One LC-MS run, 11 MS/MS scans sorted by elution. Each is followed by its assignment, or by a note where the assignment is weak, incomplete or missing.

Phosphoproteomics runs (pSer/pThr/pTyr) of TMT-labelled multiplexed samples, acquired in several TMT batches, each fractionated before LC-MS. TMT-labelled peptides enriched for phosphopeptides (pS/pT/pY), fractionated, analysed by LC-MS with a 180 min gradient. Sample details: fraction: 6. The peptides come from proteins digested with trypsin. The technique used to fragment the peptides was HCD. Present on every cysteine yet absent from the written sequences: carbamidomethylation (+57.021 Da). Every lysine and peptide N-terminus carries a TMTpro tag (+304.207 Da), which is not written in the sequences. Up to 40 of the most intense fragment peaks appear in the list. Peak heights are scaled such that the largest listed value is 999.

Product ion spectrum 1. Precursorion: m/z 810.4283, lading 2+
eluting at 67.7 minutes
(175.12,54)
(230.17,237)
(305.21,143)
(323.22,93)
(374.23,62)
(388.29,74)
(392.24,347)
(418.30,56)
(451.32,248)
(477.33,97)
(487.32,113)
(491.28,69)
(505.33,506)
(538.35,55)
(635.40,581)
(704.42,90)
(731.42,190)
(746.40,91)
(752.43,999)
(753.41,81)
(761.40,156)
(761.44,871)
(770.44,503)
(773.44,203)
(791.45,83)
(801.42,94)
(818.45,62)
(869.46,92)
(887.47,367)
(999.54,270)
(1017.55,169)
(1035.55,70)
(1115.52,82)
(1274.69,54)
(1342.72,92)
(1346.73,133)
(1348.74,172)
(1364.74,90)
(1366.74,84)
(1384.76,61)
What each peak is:
m/z 451.32: y1 +K
m/z 538.35: y2 +S
m/z 635.40: y3 +P
m/z 1115.52: y7
m/z 392.24: b1 +S
m/z 505.33: b2 +L
m/z 731.42: b4 +PE
m/z 818.45: b5 +S
m/z 704.42: y4-H3PO4
m/z 791.45: y5-H3PO4
m/z 1017.55: y7-H3PO4
m/z 487.32: b2-H2O
m/z 887.47: b6-H3PO4
m/z 477.33: a2
m/z 761.44: parent-H3PO4++
m/z 801.42: parent-H2O++
m/z 305.21: cleaved tag
Candidates, best first:
- SLPESS(ph)PSK: 99%
Share of listed intensity explained: 52%

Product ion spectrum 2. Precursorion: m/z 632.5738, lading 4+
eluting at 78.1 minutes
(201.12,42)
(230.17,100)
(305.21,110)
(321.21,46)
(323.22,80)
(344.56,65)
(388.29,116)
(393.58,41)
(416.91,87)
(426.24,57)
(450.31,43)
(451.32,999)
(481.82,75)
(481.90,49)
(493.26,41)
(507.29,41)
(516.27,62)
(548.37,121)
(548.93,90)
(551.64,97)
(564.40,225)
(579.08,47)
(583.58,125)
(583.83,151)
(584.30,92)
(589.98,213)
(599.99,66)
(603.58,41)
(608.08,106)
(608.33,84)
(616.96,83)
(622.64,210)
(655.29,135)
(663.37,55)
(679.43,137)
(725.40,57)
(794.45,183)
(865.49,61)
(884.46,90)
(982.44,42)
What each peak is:
m/z 451.32: y1 +K
m/z 564.40: y2 +I
m/z 679.43: y3 +D
m/z 794.45: y4 +D
m/z 865.49: y5 +A
m/z 982.44: b11++
m/z 655.29: b11+++
m/z 481.82: b3-H3PO4++
m/z 608.08: parent-H3PO4++++
m/z 305.21: cleaved tag
m/z 608.33: parent-H3PO4++++ iso1
Candidates, best first:
- RKS(ph)SFS(ph)NSADDIK: 30%
- RKS(ph)SFSNS(ph)ADDIK: 30%
- RKS(ph)S(ph)FSNSADDIK: 25%
- RKSSFS(ph)NS(ph)ADDIK: 5%
Too few site-determining ions to place the modification firmly.

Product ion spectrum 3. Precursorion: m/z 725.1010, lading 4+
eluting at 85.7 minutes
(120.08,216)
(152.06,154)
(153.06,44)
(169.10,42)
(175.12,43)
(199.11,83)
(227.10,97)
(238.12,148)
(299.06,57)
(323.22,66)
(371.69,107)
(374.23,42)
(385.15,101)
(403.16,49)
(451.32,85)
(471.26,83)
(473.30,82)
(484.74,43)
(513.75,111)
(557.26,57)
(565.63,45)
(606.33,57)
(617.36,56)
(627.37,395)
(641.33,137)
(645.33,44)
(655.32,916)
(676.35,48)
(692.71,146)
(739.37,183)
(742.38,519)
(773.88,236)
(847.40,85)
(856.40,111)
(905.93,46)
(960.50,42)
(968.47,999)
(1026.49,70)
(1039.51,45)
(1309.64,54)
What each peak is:
m/z 175.12: y1 +R
m/z 471.26: y5
m/z 645.33: y7 +SS
m/z 742.38: y8 +P
m/z 371.69: y8++
m/z 968.47: y10 +PE
m/z 484.74: y10++
m/z 1039.51: y11 +A
m/z 1026.49: b6
m/z 513.75: b6++
m/z 557.26: b7++ +S
m/z 1309.64: b9 +PV
m/z 655.32: b9++
m/z 739.37: b11++ +PA
m/z 856.40: b13++ +SM(ox)
m/z 617.36: b3-H3PO4
m/z 606.33: b9-H3PO4++
m/z 773.88: b12-H2O++
m/z 847.40: b13-H2O++
m/z 169.10: int PA
m/z 199.11: int PE-CO
m/z 227.10: int PE
m/z 403.16: int PASM(ox)
m/z 120.08: imm F
Candidates, best first:
- SRS(ph)PVDSPVPASM(ox)FAPEPSSPGAAR: 70%
- S(ph)RSPVDSPVPASM(ox)FAPEPSSPGAAR: 25%
Too few site-determining ions to place the modification firmly.

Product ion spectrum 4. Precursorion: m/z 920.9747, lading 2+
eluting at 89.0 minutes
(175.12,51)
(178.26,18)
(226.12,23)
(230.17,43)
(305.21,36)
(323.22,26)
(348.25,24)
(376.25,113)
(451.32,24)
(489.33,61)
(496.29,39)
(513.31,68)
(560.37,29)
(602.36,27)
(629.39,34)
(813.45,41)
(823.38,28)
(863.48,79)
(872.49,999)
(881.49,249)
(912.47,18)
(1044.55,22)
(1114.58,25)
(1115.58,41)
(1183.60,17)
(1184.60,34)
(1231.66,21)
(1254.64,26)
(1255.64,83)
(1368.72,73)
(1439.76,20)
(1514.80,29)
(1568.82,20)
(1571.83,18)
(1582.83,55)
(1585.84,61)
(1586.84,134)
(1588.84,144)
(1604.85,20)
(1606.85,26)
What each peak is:
m/z 175.12: y1 +R
m/z 513.31: y4 +PQI
m/z 813.45: y8
m/z 1114.58: y11 +ATE
m/z 376.25: b1 +A
m/z 489.33: b2 +I
m/z 560.37: b3 +A
m/z 496.29: y4-NH3
m/z 1183.60: y12-H3PO4
m/z 1254.64: y13-H3PO4
m/z 629.39: b4-H3PO4
m/z 348.25: a1
m/z 305.21: cleaved tag
Candidates, best first:
- AIAS(ph)ATEGGSVPQIR: 98%
Share of listed intensity explained: 19%

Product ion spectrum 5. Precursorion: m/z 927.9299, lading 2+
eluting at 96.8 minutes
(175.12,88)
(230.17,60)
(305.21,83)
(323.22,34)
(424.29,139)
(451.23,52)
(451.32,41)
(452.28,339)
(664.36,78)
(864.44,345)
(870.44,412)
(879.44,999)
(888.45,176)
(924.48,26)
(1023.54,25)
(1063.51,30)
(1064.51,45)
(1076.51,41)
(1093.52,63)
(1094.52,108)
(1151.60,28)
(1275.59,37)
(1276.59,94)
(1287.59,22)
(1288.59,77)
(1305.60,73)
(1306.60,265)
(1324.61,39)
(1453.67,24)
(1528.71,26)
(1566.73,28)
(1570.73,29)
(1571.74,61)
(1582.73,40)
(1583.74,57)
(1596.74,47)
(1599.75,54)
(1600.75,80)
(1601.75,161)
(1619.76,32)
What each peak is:
m/z 175.12: y1 +R
m/z 451.23: y3 +FE
m/z 452.28: b1 +F
m/z 664.36: b3 +PD
m/z 1093.52: y10-H3PO4
m/z 1305.60: y12-H3PO4
m/z 424.29: a1
m/z 305.21: cleaved tag
Candidates, best first:
- FPDTAS(ph)VQSSFER: 20%
- FPDTASVQSS(ph)FER: 15%
- FPDTASVQS(ph)SFER: 15%
- FPDT(ph)ASVQSSFER: 10%
- none of these: 40%
Too few site-determining ions to place the modification firmly.

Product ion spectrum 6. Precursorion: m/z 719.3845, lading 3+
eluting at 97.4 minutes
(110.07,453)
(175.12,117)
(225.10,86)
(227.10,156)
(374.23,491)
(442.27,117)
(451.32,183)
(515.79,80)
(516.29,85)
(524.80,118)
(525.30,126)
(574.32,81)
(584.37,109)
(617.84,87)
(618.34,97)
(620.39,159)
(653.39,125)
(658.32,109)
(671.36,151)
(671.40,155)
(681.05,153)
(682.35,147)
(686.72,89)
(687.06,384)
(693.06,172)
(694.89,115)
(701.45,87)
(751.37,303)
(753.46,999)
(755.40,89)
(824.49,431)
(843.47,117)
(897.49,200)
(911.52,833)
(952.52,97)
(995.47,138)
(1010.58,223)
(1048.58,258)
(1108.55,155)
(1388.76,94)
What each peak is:
m/z 175.12: y1 +R
m/z 442.27: y4 +PVA
m/z 753.46: y7 +PLT
m/z 824.49: y8 +A
m/z 911.52: y9 +S
m/z 1048.58: y10 +H
m/z 524.80: y10++
m/z 682.35: b3 +S(ph)PI
m/z 995.47: b6 +SPE
m/z 1108.55: b7 +L
m/z 515.79: y10-H2O++
m/z 584.37: b3-H3PO4
m/z 671.40: b4-H3PO4
m/z 751.37: b4-H2O
m/z 897.49: b6-H3PO4
m/z 1010.58: b7-H3PO4
m/z 574.32: b8-H3PO4++
m/z 617.84: b9-H3PO4++
m/z 686.72: parent-H3PO4+++
m/z 225.10: int HS
m/z 227.10: int PE
m/z 110.07: imm H
m/z 516.29: y10-H2O++ iso1
m/z 525.30: y10++ iso1
m/z 618.34: b9-H3PO4++ iso1
Candidates, best first:
- S(ph)PISPELHSAPLTPVAR: 99%
Share of listed intensity explained: 69%

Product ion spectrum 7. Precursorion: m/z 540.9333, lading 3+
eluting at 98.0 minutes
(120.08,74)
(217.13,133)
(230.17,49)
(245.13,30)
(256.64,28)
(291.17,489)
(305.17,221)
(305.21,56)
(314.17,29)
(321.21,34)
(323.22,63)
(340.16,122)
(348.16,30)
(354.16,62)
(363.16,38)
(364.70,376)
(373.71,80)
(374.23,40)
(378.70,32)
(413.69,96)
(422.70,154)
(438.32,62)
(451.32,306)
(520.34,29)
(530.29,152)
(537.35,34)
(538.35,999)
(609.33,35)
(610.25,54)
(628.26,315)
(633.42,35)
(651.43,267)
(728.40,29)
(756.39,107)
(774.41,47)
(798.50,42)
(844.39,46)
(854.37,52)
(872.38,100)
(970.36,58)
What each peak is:
m/z 451.32: y1 +K
m/z 538.35: y2 +S
m/z 651.43: y3 +L
m/z 798.50: y4 +F
m/z 970.36: b5
m/z 520.34: y2-H2O
m/z 633.42: y3-H2O
m/z 628.26: b3-H3PO4
m/z 872.38: b5-H3PO4
m/z 217.13: int PF-CO
m/z 245.13: int PF
m/z 120.08: imm F
m/z 305.21: cleaved tag
Candidates, best first:
- S(ph)SS(ph)PFLSK: 45%
- SS(ph)S(ph)PFLSK: 30%
- S(ph)S(ph)SPFLSK: 20%
Too few site-determining ions to place the modification firmly.

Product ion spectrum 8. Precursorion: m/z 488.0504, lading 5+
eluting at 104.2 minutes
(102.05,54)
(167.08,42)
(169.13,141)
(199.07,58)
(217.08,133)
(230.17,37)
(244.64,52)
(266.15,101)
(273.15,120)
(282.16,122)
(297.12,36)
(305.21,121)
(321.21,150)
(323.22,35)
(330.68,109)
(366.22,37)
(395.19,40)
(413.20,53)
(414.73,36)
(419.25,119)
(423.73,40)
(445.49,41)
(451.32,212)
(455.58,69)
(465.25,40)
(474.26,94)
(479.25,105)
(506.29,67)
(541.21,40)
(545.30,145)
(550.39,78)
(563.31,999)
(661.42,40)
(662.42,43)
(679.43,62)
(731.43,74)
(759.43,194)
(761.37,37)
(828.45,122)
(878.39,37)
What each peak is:
m/z 451.32: y1 +K
m/z 550.39: y2 +V
m/z 679.43: y3 +E
m/z 419.25: b1 +N
m/z 506.29: b2 +S
m/z 563.31: b3 +G
m/z 759.43: b5 +PV
m/z 661.42: y3-H2O
m/z 545.30: b3-H2O
m/z 828.45: b6-H3PO4
m/z 731.43: a5
m/z 413.20: int SPEV
m/z 102.05: imm E
m/z 305.21: cleaved tag
Candidates, best first:
- NSGPVS(ph)EVNTGFSPEVK: 60%
- NSGPVSEVNTGFS(ph)PEVK: 35%
Too few site-determining ions to place the modification firmly.

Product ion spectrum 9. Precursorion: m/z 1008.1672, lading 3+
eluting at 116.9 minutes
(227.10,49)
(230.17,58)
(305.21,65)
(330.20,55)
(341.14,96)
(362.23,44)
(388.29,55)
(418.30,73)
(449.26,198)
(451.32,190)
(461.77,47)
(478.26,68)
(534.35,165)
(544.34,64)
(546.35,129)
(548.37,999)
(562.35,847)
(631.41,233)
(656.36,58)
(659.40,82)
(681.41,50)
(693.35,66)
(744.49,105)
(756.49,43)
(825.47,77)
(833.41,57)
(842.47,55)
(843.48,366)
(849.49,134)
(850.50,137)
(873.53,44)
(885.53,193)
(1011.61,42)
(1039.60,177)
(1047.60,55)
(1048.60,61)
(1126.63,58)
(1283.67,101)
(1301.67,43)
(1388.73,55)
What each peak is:
m/z 451.32: y1 +K
m/z 548.37: y2 +P
m/z 842.47: y4 +LT(ph)
m/z 362.23: b1 +G
m/z 449.26: b2 +S
m/z 562.35: b3 +L
m/z 659.40: b4 +P
m/z 843.48: b6 +PS
m/z 1039.60: b8 +PV
m/z 1126.63: b9 +S
m/z 631.41: y3-H3PO4
m/z 744.49: y4-H3PO4
m/z 873.53: y5-H3PO4
m/z 544.34: b3-H2O
m/z 825.47: b6-H2O
m/z 534.35: a3
m/z 1011.61: a8
m/z 478.26: int PPSPV
m/z 305.21: cleaved tag
Candidates, best first:
- GSLPPSPVSQGTLTS(ph)EEELT(ph)PK: 50%
- GSLPPSPVSQGTLT(ph)SEEELT(ph)PK: 25%
- GSLPPSPVSQGT(ph)LTSEEELT(ph)PK: 20%
Too few site-determining ions to place the modification firmly.

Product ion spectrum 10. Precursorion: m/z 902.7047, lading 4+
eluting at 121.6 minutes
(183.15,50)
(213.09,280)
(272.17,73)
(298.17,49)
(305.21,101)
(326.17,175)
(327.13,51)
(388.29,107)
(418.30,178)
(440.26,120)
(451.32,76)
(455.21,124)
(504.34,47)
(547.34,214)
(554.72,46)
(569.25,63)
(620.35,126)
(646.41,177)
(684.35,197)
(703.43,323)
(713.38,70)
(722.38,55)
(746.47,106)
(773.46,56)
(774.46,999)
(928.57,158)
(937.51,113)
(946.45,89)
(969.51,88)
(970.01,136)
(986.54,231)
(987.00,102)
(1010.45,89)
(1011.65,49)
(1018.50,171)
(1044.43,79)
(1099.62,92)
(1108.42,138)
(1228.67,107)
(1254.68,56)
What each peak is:
m/z 272.17: y2 +PR
m/z 440.26: y4 +PA
m/z 684.35: y6 +PM(ox)
m/z 1108.42: y9 +PCS(ph)
m/z 554.72: y9++
m/z 1018.50: y15++
m/z 418.30: b1 +I
m/z 547.34: b2 +E
m/z 646.41: b3 +V
m/z 703.43: b4 +G
m/z 774.46: b5 +A
m/z 986.54: b7 +PD
m/z 1099.62: b8 +L
m/z 1228.67: b9 +E
m/z 620.35: y6-CH4SO
m/z 1010.45: y9-H3PO4
m/z 1044.43: y9-CH4SO
m/z 969.51: y15-H3PO4++
m/z 746.47: a5
m/z 213.09: int PD
m/z 326.17: int PDL
m/z 455.21: int PDLE
m/z 504.34: int AK
m/z 569.25: int PDLEN
m/z 928.57: int PIDVAK
m/z 305.21: cleaved tag
m/z 970.01: y15-H3PO4++ iso1
Candidates, best first:
- IEVGAPDLENTEPIDVAKPCS(ph)PM(ox)PAPR: 99%
Share of listed intensity explained: 83%

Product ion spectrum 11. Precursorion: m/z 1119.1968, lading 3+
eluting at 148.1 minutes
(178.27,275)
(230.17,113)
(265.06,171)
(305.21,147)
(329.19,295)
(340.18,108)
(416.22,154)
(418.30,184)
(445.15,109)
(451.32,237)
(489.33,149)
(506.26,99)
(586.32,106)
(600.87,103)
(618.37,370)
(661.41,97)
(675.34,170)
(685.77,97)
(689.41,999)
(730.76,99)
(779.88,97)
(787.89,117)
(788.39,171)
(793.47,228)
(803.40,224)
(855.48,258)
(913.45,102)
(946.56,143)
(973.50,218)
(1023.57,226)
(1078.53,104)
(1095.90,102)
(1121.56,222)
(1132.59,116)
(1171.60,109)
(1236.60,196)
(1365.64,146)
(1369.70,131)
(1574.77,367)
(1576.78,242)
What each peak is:
m/z 329.19: y3 +PGR
m/z 416.22: y4 +S
m/z 675.34: y7 +TSA
m/z 803.40: y8 +Q
m/z 973.50: y10 +GL
m/z 1574.77: y15
m/z 787.89: y15++
m/z 418.30: b1 +L
m/z 489.33: b2 +A
m/z 618.37: b3 +E
m/z 689.41: b4 +A
m/z 855.48: b6-H3PO4
m/z 1023.57: b8-H3PO4
m/z 661.41: a4
m/z 265.06: int PS(ph)
m/z 340.18: int PLE
m/z 305.21: cleaved tag
m/z 788.39: y15++ iso1
Candidates, best first:
- LAEAPS(ph)PAPTPSPT(ph)PLEDFGLQTSASPGR: 40%
- LAEAPS(ph)PAPTPS(ph)PTPLEDFGLQTSASPGR: 35%
- LAEAPS(ph)PAPT(ph)PSPTPLEDFGLQTSASPGR: 15%
Too few site-determining ions to place the modification firmly.